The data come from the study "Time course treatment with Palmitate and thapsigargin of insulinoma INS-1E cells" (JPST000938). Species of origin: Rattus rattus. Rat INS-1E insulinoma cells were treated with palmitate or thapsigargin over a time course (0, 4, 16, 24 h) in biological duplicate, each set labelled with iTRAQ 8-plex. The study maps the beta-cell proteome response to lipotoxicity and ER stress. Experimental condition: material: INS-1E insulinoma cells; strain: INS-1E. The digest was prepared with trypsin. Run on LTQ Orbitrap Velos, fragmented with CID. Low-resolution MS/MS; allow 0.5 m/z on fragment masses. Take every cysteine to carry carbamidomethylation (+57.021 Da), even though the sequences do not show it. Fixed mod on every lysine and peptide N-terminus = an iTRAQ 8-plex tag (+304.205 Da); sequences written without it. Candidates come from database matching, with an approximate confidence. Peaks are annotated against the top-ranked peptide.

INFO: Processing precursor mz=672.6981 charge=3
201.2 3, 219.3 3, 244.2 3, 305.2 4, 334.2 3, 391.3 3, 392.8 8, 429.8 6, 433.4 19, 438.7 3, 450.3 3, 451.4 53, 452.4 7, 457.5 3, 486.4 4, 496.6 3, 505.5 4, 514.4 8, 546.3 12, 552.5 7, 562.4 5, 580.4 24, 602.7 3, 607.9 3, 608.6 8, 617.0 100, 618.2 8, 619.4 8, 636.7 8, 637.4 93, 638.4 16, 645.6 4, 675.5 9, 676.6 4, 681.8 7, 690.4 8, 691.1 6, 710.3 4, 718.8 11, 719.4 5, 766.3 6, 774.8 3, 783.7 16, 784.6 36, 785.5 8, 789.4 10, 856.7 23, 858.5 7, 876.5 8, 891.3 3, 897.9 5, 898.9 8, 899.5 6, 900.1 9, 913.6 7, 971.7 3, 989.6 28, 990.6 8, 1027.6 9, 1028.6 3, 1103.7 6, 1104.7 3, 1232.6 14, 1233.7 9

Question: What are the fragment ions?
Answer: 451.4 (y1 +K) | 580.4 (y2 +E) | 637.4 (y3 +G) | 784.6 (y4 +F) | 392.8 (y4^2+) | 913.6 (y5 +E) | 457.5 (y5^2+) | 1027.6 (y6 +N) | 514.4 (y6^2+) | 433.4 (b1 +Q) | 546.3 (b2 +L) | 675.5 (b3 +E) | 789.4 (b4 +N) | 876.5 (b5 +S) | 989.6 (b6 +L) | 1103.7 (b7 +N) | 552.5 (b7^2+) | 1232.6 (b8 +E) | 617.0 (b8^2+) | 690.4 (b9^2+ +F) | 718.8 (b10^2+ +G) | 858.5 (b5-H2O) | 971.7 (b6-H2O) | 486.4 (b6-H2O^2+) | 607.9 (b8-H2O^2+) | 783.7 (b11^2+ or y11-H2O^2+) | 452.4 (y1 isotope) | 638.4 (y3 isotope) | 676.6 (b3 isotope) | 785.5 (y4 isotope) | 990.6 (b6 isotope) | 1028.6 (y6 isotope) | 1104.7 (b7 isotope) | 1233.7 (b8 isotope)

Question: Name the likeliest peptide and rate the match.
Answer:
1. QLENSLNEFGEK, 99%

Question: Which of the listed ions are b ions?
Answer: b1, b2, b3, b4, b5, b6, b7, b8, b9 and b10.